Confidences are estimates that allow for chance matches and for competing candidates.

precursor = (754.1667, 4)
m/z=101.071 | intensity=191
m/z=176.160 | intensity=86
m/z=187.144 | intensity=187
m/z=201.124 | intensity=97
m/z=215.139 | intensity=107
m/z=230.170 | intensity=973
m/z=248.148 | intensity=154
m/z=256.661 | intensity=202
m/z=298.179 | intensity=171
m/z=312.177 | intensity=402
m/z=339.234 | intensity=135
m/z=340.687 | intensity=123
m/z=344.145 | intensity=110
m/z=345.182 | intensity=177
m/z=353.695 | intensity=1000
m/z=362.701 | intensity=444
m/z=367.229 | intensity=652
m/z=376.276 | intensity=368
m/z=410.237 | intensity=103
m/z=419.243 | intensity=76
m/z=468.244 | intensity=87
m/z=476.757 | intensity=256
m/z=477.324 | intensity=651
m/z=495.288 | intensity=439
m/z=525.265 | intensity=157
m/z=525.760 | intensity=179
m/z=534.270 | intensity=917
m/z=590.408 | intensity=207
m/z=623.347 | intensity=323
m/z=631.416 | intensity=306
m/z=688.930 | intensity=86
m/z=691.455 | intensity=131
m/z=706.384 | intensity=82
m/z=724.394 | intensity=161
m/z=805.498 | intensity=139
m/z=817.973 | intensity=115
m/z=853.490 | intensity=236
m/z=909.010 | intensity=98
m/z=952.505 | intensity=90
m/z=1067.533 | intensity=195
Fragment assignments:
353.695 b4-H2O++
230.170 whole tag
534.270 b7++
367.229 b1+
477.324 y2+
362.701 b4++
495.288 b2+
312.177 b3++
376.276 y1+
623.347 b3+
631.416 y7++
476.757 b6++
853.490 y11++
590.408 y3+
1067.533 b7+
101.071 Q immonium
187.144 internal TL-CO
525.760 b7-NH3++
724.394 b4+
525.265 b7-H2O++
248.148 b2++
805.498 y5+
339.234 a1+
691.455 y4+
817.973 y10++
344.145 internal LDD
215.139 internal TL
410.237 b5-H2O++
909.010 y12-NH3++
952.505 b6+
468.244 b6-NH3++
688.930 y8++
706.384 b4-H2O+
419.243 b5++
Assignment: [TMT6plex]-HQQTLDDLQAEEDK[TMT6plex]VNTLTK[TMT6plex] - 99%
Modified residues: a TMT 6/10/11-plex tag on the N-terminus, a TMT 6/10/11-plex tag on K14 and a TMT 6/10/11-plex tag on K20; Intensity explained: 92%; Bond coverage: 16 of 19; Precursor neutral mass: 3012.638 Da; Cleavage: one end was not made by the enzyme; Order not fixed by the main ion series: L8-Q9, K14-V15

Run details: Source organism: Mus musculus. Digestion enzyme: trypsin. The spectra come from Q Exactive, and fragmentation was by HCD.